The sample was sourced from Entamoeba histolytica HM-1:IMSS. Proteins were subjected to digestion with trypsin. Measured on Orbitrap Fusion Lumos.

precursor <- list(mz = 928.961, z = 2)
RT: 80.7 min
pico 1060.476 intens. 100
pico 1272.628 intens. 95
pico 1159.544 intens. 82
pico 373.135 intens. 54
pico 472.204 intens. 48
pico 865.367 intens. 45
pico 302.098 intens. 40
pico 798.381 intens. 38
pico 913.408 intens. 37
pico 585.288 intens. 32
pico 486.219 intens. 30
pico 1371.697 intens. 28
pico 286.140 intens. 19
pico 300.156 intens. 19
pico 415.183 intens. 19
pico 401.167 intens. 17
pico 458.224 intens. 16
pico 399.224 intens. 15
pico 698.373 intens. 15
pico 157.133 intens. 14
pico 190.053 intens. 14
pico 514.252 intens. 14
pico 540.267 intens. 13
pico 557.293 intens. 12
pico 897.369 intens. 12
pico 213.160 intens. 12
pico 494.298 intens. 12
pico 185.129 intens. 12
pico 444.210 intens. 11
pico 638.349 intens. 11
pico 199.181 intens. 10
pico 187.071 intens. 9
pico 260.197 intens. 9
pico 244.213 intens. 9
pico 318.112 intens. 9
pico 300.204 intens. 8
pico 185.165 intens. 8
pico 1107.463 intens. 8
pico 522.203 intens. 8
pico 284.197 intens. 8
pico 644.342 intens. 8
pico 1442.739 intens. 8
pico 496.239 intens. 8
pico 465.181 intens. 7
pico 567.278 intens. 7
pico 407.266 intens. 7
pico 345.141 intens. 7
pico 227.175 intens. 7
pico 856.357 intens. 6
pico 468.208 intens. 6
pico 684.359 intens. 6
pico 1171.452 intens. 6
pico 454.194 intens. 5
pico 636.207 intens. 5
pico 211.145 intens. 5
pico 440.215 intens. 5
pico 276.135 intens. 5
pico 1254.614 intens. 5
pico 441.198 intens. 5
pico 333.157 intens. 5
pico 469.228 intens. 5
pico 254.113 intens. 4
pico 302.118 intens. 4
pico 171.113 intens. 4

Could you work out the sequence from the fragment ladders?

For the precursor at m/z 928.961 in charge state 2+, the neutral mass is 1855.907 Da.

The y ladder begins at 19.018 (water plus a proton) and is read from the C-terminus:
y2 260.197: +241.179 = a gap consistent with K + L/I
y3 407.266: +147.069 = F
y4 494.298: +87.032 = S
y6 638.349: +144.051 = a gap consistent with G + S
y7 798.381: +160.032 = C(+57.02)
y8 913.408: +115.027 = D
y9 1060.476: +147.068 = F
y10 1159.544: +99.068 = V
y11 1272.628: +113.084 = L/I
y12 1371.697: +99.069 = V
y13 1442.739: +71.042 = A
Subtract the last y ion from the whole peptide (MH+): 414.18 = a stretch of undetermined residues

The b series goes from the N-terminus, and its starting value is a proton (1.007):
b2 185.129: +184.122 = a gap consistent with A + L/I
b3 300.156: +115.027 = D
b4 415.183: +115.027 = D
b5 486.219: +71.036 = A
b6 585.288: +99.069 = V
b7 698.373: +113.085 = L/I

Combined: [184.122 Da]DDAVLVFDC[Carbamidomethyl][144.051 Da]SF[241.179 Da]. These steps give only the mass of each gap. I and L are not distinguished.

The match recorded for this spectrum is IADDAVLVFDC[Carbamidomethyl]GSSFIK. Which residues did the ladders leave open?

184.122 = IA (calculated 184.121)
144.051 = GS (calculated 144.053)
241.179 = IK (calculated 241.179)
Total: 1855.903 Da calculated, 1855.907 Da from the precursor.

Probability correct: 99%
Explained peaks: y(9) 1060.476 | y(11) 1272.628 | y(10) 1159.544 | int(ADDA) 373.135 | int(ADD) 302.098 | y(7) 798.381 | y(8) 913.408 | b(6) 585.288 | b(5) 486.219 | y(12) 1371.697 | int(DAV) 286.140 | b(3) 300.156 | b(4) 415.183 | int(DDAV) 401.167 | a(5) 458.224 | int(DAVL) 399.224 | b(7) 698.373 | a(2) 157.133 | a(6) 557.293 | int(VL) 213.160 | y(4) 494.298 | b(2) 185.129 | y(6) 638.349 | int(AD) 187.071 | y(2) 260.197 | int(VL-CO) 185.165 | int(VFDC[Carbamidomethyl]) 522.203 | int(AVL) 284.197 | y(13) 1442.739 | b(6)-H2O 567.278 | y(3) 407.266 | b(5)-H2O 468.208 | y(11)-H2O 1254.614 | int(AV) 171.113